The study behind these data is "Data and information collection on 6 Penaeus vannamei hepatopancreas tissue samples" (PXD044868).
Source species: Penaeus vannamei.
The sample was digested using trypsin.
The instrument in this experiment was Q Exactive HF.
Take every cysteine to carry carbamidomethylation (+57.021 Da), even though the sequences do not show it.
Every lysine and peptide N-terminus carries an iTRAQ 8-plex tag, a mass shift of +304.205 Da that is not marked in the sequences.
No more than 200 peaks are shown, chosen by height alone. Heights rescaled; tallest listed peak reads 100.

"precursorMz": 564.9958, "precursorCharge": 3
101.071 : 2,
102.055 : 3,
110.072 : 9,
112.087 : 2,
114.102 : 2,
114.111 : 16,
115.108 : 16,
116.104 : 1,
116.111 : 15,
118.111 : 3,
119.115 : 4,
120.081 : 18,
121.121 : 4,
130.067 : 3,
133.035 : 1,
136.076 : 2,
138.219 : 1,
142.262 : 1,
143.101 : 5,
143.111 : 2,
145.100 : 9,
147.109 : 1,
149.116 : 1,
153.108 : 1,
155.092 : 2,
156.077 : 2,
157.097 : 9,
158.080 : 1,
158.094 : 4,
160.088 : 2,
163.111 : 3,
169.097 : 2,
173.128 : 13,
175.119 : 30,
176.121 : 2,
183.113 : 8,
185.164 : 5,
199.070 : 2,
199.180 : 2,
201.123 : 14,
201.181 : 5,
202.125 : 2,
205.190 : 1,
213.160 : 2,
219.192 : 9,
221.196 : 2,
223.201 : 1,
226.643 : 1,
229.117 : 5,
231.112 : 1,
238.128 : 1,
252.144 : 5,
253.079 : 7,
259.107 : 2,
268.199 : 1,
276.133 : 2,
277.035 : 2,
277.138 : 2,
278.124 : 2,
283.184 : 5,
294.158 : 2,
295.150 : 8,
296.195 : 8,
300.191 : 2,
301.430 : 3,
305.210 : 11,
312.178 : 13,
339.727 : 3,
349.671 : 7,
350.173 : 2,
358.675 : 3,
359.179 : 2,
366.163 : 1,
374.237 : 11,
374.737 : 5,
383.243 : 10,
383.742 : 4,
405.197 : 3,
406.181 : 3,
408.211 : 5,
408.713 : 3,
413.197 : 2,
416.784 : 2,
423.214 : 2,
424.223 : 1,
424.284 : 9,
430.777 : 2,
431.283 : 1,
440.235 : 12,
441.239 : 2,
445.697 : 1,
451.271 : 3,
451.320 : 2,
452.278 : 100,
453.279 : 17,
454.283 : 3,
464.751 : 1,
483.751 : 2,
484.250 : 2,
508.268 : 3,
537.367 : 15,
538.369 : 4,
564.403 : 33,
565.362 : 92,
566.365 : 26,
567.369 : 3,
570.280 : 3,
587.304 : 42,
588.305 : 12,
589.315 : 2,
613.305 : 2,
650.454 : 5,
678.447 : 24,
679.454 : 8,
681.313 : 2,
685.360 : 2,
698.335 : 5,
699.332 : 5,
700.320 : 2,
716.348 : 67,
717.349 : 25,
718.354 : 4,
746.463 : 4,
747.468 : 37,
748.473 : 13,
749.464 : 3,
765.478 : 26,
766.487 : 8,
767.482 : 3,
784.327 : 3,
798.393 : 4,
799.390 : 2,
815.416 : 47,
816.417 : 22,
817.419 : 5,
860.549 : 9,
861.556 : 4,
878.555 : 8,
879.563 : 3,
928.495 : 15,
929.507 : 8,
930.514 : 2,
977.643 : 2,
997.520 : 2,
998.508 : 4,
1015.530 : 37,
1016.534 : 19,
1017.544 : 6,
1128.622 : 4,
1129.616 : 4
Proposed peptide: FLISLVEFQHR (prob. 99%)
Modifications: only the fixed ones
Formula: C73[13C]7H125N20[15N]O19
Theoretical neutral mass: 1691.9666 Da
Error: -0.6 ppm
Matched intensity: 70%
Bond coverage: 10 of 10
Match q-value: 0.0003
Protein's organism: Penaeus vannamei
Neutral mass: 1691.966 Da
Order not shown by the fragments: none
Matched peaks:
  175.119 y1
  312.178 y2
  440.235 y3
  587.304 y4
  294.158 y4(2+)
  716.348 y5
  358.675 y5(2+)
  815.416 y6
  408.211 y6(2+)
  928.495 y7
  464.751 y7(2+)
  1015.530 y8
  508.268 y8(2+)
  1128.622 y9
  452.278 b1
  678.447 b3
  765.478 b4
  878.555 b5
  977.643 b6
  158.094 y1-NH3
  295.150 y2-NH3
  423.214 y3-NH3
  570.280 y4-NH3
  698.335 y5-H2O
  349.671 y5-H2O(2+)
  798.393 y6-NH3
  997.520 y8-H2O
  998.508 y8-NH3
  747.468 b4-H2O
  860.549 b5-H2O
  424.284 a1
  537.367 a2
  650.454 a3
  173.128 internal IS-CO
  183.113 internal IS-H2O
  185.164 internal LV-CO
  201.123 internal IS
  213.160 internal LV
  229.117 internal VE
  276.133 internal FQ
  300.191 internal SLV
  101.071 imm. Q
  102.055 imm. E
  110.072 imm. H
  112.087 imm. R-NH3
  305.210 intact tag
  114.102 reporter ion
  114.111 reporter ion
  115.108 reporter ion
  116.104 reporter ion
  116.111 reporter ion
  118.111 reporter ion
  119.115 reporter ion
  121.121 reporter ion
  176.121 y1 M+1
  202.125 internal IS M+1
  350.173 y5-H2O(2+) M+1
  359.179 y5(2+) M+1
  408.713 y6(2+) M+1
  441.239 y3 M+1
  453.279 b1 M+1
  454.283 b1 M+2
  538.369 a2 M+1
  588.305 y4 M+1
  679.454 b3 M+1
  699.332 y5-H2O M+1
  717.349 y5 M+1
  718.354 y5 M+2
  748.473 b4-H2O M+1
  766.487 b4 M+1
  799.390 y6-NH3 M+1
  816.417 y6 M+1
  817.419 y6 M+2
  861.556 b5-H2O M+1
  879.563 b5 M+1
  1016.534 y8 M+1
  1017.544 y8 M+2
  1129.616 y9 M+1